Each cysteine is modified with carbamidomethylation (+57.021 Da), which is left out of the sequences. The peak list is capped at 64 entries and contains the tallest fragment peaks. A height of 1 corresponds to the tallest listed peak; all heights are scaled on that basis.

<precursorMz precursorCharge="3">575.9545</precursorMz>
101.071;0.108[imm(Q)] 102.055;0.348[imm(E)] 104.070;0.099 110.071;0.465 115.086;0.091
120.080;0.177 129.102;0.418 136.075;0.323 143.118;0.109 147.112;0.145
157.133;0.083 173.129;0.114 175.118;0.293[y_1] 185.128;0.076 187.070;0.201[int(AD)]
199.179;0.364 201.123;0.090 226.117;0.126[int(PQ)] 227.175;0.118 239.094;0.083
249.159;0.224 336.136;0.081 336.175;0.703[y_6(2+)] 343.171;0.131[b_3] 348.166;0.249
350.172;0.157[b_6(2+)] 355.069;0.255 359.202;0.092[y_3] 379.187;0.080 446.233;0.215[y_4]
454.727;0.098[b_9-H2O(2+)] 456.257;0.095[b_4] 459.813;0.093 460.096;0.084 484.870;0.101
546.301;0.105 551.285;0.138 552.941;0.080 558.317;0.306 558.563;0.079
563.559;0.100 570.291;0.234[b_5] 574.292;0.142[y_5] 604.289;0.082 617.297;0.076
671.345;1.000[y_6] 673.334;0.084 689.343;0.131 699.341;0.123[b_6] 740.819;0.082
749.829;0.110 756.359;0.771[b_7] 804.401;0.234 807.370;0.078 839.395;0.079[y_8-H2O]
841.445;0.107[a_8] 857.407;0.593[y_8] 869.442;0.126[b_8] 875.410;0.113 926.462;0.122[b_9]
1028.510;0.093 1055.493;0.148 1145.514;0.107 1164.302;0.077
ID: RADLNQ[+0.9840]GIGEPQSPSR
Confidence: 95%
Runners-up: nothing close
Mods: deamidation on Q6; Monoisotopic mass: 1724.8442 Da; Error: -1.4 ppm; Backbone bonds with an ion: 12 of 15; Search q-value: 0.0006; From protein: EF-hand domain-containing protein D2 (EFHD2, Q96C19); Protein positions: 62-77; Measured neutral mass: 1724.842 Da

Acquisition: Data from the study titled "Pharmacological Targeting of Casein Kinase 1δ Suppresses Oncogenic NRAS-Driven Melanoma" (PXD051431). The material is from Homo sapiens. Sample details: material: cells; treatment: bait: FLAG-S-USP46; extract: tandem affinity purification (anti-FLAG then S-protein). Proteins were digested with trypsin. The measurements used Q Exactive as the mass spectrometer and HCD for fragmentation.